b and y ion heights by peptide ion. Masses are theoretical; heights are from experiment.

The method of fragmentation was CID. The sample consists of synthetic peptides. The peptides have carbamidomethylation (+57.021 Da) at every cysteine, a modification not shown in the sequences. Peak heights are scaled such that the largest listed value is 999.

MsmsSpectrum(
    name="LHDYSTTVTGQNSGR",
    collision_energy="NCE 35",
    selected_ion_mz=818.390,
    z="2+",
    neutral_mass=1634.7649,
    mz=np.array([251.150,319.172,366.177,433.215,529.241,561.274,616.273,618.295,702.823,717.320,719.343,761.848,917.436,919.459,1018.484,1020.507,1075.505,1107.539,1203.564,1270.602,1317.607,1385.629,1404.639,1461.661]),
    intensity=np.array([188,29,188,101,188,58,145,507,29,130,999,507,521,391,261,405,43,579,116,434,43,956,29,14]),
    annotation=["b2","y3","b3","y4","b4","y5","b5","y6","b13^2+","b6","y7","y14^2+","b8","y9","b9","y10","b10","y11","b11","y12","b12","y13","b13","b14"]
)

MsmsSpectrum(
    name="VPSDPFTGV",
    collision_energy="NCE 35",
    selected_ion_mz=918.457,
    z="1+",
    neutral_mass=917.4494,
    mz=np.array([276.155,399.187,423.224,496.240,520.277,635.304,643.309,722.336,744.356,801.378,819.388]),
    intensity=np.array([40,190,20,40,999,140,340,40,380,539,649]),
    annotation=["y3","b4","y4","b5","y5","y6","b6","y7","b7","b8","y8"]
)

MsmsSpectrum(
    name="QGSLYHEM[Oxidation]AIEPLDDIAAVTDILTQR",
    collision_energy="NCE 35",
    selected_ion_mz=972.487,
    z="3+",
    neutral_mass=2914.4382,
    mz=np.array([303.178,343.666,386.203,404.225,517.309,573.766,630.393,638.287,686.326,715.878,743.356,745.420,772.420,800.869,815.368,820.946,846.468,858.383,885.468,914.925,942.010,945.536,950.443,962.404,977.528,985.962,1016.573,1033.441,1035.496,1051.046,1086.020,1087.611,1115.567,1143.533,1146.525,1184.097,1200.075,1200.695,1256.617,1265.628,1275.567,1307.141,1315.722,1322.170,1365.686,1371.171,1372.620,1430.749,1485.704,1600.731,1640.885,1828.842]),
    intensity=np.array([20,30,20,360,200,20,120,30,20,20,50,420,20,60,40,330,889,210,130,509,240,509,719,40,40,300,490,50,819,20,430,549,30,240,140,40,380,130,999,20,210,50,70,20,20,170,60,40,10,20,30,10]),
    annotation=["y2","b6^2+","b4","y3","y4","b10^2+","y5","b11^2+","b6","y13^2+","b13^2+","y6","y14^2+","b14^2+","b7","y15^2+","y7","b15^2+","y16^2+","b16^2+","y17^2+","y8","b17^2+","b8","y18^2+","b18^2+","y9","b9","b19^2+","y19^2+","b20^2+","y10","y20^2+","b21^2+","b10","y21^2+","b22^2+","y11","b23^2+","y22^2+","b11","b24^2+","y12","y23^2+","y24^2+","b25^2+","b12","y13","b13","b14","y15","b16"]
)

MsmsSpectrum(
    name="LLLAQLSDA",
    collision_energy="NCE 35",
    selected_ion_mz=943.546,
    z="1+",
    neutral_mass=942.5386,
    mz=np.array([340.259,405.198,411.297,533.257,539.355,604.294,652.439,717.378,739.471,854.498]),
    intensity=np.array([60,20,80,140,450,120,739,190,350,999]),
    annotation=["b3","y4","b4","y5","b5","y6","b6","y7","b7","b8"]
)

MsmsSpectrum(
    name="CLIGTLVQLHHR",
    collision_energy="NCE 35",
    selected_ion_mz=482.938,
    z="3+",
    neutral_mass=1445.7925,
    mz=np.array([274.122,312.178,387.206,395.228,449.237,451.770,502.293,530.804,562.321,587.346,636.848,643.888,690.379]),
    intensity=np.array([130,20,90,20,20,20,30,569,20,999,10,20,10]),
    annotation=["b2","y2","b3","y6^2+","y3","y7^2+","y8^2+","y9^2+","y4","y10^2+","b11^2+","y11^2+","y5"]
)

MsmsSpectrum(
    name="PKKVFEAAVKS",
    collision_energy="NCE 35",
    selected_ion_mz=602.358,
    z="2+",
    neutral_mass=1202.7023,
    mz=np.array([226.155,234.145,333.213,354.250,404.250,436.255,453.318,475.287,485.790,489.785,549.837,553.832,729.429,751.398,800.466,850.467,871.504,970.572,978.562]),
    intensity=np.array([200,110,30,70,50,50,140,120,310,80,869,220,120,290,90,280,170,999,529]),
    annotation=["b2","y2","y3","b3","y4","b8^2+","b4","y5","b9^2+","y9^2+","b10^2+","y10^2+","b6","y7","b7","y8","b8","b9","y9"]
)

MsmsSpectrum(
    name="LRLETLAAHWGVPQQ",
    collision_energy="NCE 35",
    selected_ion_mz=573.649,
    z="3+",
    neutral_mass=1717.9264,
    mz=np.array([372.188,674.380,786.936]),
    intensity=np.array([210,999,220]),
    annotation=["y3","b12^2+","b14^2+"]
)

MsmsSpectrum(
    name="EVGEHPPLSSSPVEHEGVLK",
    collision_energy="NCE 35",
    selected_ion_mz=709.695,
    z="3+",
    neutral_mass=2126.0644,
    mz=np.array([260.197,341.698,359.265,406.219,416.287,504.280,545.329,547.796,552.241,591.312,609.293,634.828,649.294,658.828,682.388,691.370,723.349,739.896,788.422,791.878,811.431,856.400,859.431,884.910,910.499,934.445,946.463,949.984,990.987,1007.552,1033.495,1094.584,1120.527,1181.616,1316.648,1445.691]),
    intensity=np.array([40,50,20,10,70,440,70,130,150,100,30,90,20,30,160,10,10,60,999,30,190,130,30,20,110,140,20,200,210,370,20,30,100,20,10,10]),
    annotation=["y2","y6^2+","y3","y7^2+","y4","y9^2+","y5","y10^2+","b5","y11^2+","b12^2+","y12^2+","b6","b13^2+","y6","y13^2+","b14^2+","y14^2+","y15^2+","b15^2+","y7","b16^2+","b8","b17^2+","y8","b18^2+","b9","y18^2+","b19^2+","y9","b10","y10","b11","y11","b13","b14"]
)

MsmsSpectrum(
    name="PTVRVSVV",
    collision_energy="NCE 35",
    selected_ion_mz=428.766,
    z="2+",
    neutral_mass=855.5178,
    mz=np.array([199.108,217.155,227.642,277.176,280.182,298.176,304.187,320.692,370.227,403.255,454.277,553.346,559.356,640.378,658.425,739.446,759.472]),
    intensity=np.array([170,160,10,90,50,20,20,320,999,40,150,130,130,420,500,839,200]),
    annotation=["b2","y2","b4^2+","b5^2+","y5^2+","b3","y3","b6^2+","b7^2+","y4","b4","b5","y5","b6","y6","b7","y7"]
)

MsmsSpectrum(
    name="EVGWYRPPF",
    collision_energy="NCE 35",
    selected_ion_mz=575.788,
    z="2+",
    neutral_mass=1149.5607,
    mz=np.array([229.118,263.139,286.140,360.192,433.221,444.722,461.732,472.219,493.248,511.266,516.293,635.282,679.356,791.383,865.436,922.457]),
    intensity=np.array([50,40,20,300,30,80,60,140,10,20,360,40,999,90,30,220]),
    annotation=["b2","y2","b3","y3","y6^2+","b7^2+","y7^2+","b4","b8^2+","y8^2+","y4","b5","y5","b6","y6","y7"]
)

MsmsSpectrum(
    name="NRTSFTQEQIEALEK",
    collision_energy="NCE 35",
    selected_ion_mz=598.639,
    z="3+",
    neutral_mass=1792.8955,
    mz=np.array([230.119,271.151,276.155,351.705,354.177,372.199,389.239,415.735,418.206,459.231,460.277,480.256,482.728,544.285,546.757,589.319,603.299,606.299,667.820,702.403,703.339,707.347,711.859,759.881,762.383,824.402,830.462,835.406,840.434,959.504,964.448,1087.563,1092.507]),
    intensity=np.array([20,40,80,20,80,10,90,60,100,40,220,110,370,80,539,999,10,140,260,410,350,120,20,290,30,480,270,140,10,200,60,20,30]),
    annotation=["b4^2+","b2","y2","y6^2+","b6^2+","b3","y3","y7^2+","b7^2+","b4","y4","y8^2+","b8^2+","y9^2+","b9^2+","y5","b10^2+","b5","b11^2+","y6","b12^2+","b6","y12^2+","b13^2+","y13^2+","b14^2+","y7","b7","y14^2+","y8","b8","y9","b9"]
)

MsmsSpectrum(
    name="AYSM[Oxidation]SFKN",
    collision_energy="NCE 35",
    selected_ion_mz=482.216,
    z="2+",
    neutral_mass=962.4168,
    mz=np.array([235.108,261.156,322.140,365.165,408.224,416.189,446.697,469.175,495.256,556.207,642.292,703.276,729.324,831.371,892.387]),
    intensity=np.array([280,140,50,150,110,90,140,60,100,30,90,200,999,430,10]),
    annotation=["b2","y2","b3","y6^2+","y3","b7^2+","y7^2+","b4","y4","b5","y5","b6","y6","b7","y7"]
)